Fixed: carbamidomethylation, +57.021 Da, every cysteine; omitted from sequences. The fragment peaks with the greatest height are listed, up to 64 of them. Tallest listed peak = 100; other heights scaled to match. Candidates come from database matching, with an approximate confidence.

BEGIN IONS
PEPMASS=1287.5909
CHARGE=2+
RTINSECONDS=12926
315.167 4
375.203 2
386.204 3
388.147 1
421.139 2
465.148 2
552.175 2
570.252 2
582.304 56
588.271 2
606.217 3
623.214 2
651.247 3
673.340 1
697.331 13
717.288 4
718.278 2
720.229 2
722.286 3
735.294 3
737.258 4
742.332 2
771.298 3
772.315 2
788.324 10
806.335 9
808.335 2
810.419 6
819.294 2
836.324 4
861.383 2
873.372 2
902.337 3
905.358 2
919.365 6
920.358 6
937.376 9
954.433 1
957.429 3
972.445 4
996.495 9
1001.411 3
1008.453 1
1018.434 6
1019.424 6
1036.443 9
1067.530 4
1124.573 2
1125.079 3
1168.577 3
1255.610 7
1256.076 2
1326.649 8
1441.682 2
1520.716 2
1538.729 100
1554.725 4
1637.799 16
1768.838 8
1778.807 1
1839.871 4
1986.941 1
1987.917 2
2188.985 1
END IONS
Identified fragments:
y4+: 582.304
y5+ +D: 697.331
y6+ +I: 810.419
y7+ +W: 996.495
y8+ +A: 1067.530
y9+ +T: 1168.577
y10+ +S: 1255.610
y11+ +A: 1326.649
y12+ +D: 1441.682
y13+ +P: 1538.729
y14+ +V: 1637.799
y15+ +M: 1768.838
y16+ +A: 1839.871
y19+ +SDM(+15.99): 2188.985
b3+ +SIN: 315.167
b4+ +A: 386.204
b7+ +SDM(+15.99): 735.294
b8+ +A: 806.335
b9+ +M: 937.376
b10+ +V: 1036.443
y13-H2O+: 1520.716
b6-H2O+: 570.252
b7-H2O+: 717.288
b7-NH3+: 718.278
b8-H2O+: 788.324
b9-CH4SO+: 873.372
b9-H2O+: 919.365
b9-NH3+: 920.358
b10-CH4SO+: 972.445
b10-H2O+: 1018.434
b10-NH3+: 1019.424
a10+: 1008.453
int(NASD): 388.147
int(ASDM(+15.99)): 421.139
int(DM(+15.99)AM): 465.148
Top hit: SINASDM(+15.99)AMVPDASTAWIDPFYR (0.99)
Modifications: oxidation on M7; Theoretical neutral mass: 2573.1567 Da; Intensity explained: 83%; Measured neutral mass: 2573.167 Da; Residues whose order the peaks leave open: S1-N3, S5-M7, P20-R23

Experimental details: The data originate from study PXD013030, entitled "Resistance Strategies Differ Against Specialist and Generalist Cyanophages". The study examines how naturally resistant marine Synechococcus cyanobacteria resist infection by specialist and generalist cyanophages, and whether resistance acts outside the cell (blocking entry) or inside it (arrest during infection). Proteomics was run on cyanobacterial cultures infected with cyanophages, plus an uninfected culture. Recorded for this sample: organism: Synechococcus; treatment: cyanophage infection. The proteins were cleaved with trypsin. Mass spectrometer Q Exactive, fragmentation HCD.